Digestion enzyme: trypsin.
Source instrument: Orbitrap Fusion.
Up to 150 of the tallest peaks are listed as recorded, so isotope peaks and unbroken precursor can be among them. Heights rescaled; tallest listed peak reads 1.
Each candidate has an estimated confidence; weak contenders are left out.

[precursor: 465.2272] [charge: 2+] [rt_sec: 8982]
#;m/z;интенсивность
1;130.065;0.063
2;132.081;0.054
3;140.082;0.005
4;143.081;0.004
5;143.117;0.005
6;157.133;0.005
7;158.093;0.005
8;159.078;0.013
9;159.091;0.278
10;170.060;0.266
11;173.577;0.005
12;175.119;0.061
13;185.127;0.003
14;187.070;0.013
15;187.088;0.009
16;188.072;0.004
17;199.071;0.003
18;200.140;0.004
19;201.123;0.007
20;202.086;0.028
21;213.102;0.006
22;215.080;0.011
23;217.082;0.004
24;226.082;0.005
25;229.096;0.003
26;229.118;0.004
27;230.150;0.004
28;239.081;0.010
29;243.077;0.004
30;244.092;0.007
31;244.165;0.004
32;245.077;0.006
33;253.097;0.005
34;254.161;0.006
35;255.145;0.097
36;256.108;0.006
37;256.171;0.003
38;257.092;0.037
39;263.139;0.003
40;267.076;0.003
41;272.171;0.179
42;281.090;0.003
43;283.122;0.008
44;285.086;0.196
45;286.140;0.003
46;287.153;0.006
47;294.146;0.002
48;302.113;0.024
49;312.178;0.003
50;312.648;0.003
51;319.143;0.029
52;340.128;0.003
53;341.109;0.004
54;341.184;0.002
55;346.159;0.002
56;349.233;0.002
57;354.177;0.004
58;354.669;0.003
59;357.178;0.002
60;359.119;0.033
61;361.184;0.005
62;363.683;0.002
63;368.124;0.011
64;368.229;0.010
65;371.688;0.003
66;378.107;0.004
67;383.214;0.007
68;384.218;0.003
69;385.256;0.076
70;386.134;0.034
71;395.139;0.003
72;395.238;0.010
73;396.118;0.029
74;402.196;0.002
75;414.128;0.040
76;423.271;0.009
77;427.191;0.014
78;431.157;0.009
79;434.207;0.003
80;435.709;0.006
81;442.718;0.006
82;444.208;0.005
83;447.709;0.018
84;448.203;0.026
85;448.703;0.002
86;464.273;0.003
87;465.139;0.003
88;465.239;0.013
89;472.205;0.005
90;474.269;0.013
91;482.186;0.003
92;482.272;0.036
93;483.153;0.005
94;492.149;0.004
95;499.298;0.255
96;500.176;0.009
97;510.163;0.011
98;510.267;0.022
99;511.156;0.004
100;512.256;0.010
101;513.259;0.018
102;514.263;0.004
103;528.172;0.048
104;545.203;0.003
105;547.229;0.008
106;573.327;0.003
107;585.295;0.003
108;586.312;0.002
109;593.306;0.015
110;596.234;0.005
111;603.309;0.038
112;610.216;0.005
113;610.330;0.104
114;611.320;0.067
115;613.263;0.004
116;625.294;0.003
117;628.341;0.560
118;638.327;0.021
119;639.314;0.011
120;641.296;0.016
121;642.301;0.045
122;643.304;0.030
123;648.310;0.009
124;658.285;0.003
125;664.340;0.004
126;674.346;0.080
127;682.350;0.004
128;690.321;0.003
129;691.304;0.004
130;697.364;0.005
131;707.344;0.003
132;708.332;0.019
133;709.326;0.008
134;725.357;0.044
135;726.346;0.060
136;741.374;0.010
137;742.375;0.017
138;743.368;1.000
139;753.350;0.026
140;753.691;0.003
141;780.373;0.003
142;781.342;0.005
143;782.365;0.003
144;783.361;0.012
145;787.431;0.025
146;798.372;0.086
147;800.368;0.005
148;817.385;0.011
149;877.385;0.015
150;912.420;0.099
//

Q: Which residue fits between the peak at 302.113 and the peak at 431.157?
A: The gap comes to 129.044. The residue that fits is glutamate (E), residue mass 129.043.

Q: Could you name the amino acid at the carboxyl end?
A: Arginine [R].

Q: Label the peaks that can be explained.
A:
* 158.09 = y1-NH3
* 159.09 = imm(W)
* 175.12 = y1
* 217.08 = int. DE-CO
* 226.08 = int. EN-H2O
* 244.09 = int. EN
* 245.08 = int. DE
* 254.16 = y2-H2O
* 255.15 = y2-NH3
* 272.17 = y2
* 302.11 = b2
* 341.11 = int. DEN-H2O
* 357.18 = int. ENL
* 359.12 = int. DEN
* 368.23 = y3-NH3
* 385.26 = y3
* 431.16 = b3
* 472.21 = int. DENL
* 482.27 = y4-NH3
* 499.30 = y4
* 528.17 = b4-NH3
* 545.20 = b4
* 610.33 = y5-H2O
* 611.32 = y5-NH3
* 628.34 = y5
* 658.29 = b5
* 725.36 = y6-H2O
* 726.35 = y6-NH3
* 743.37 = y6

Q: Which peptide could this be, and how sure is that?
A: WDENLPR
Posterior probability: 99%

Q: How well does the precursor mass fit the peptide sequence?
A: By calculation the m/z is 465.2274, which means an error of -0.5 ppm.

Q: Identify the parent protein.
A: Formate acetyltransferase (pflB, A0A2I1I0R9), residues 369 to 375 (other genes whose proteins hold it: 2).

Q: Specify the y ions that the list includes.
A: y1, y2, y3, y4, y5 and y6.

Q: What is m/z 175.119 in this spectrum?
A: Ion y1 is the peak at m/z 175.119: the last residue (R), charge 1+.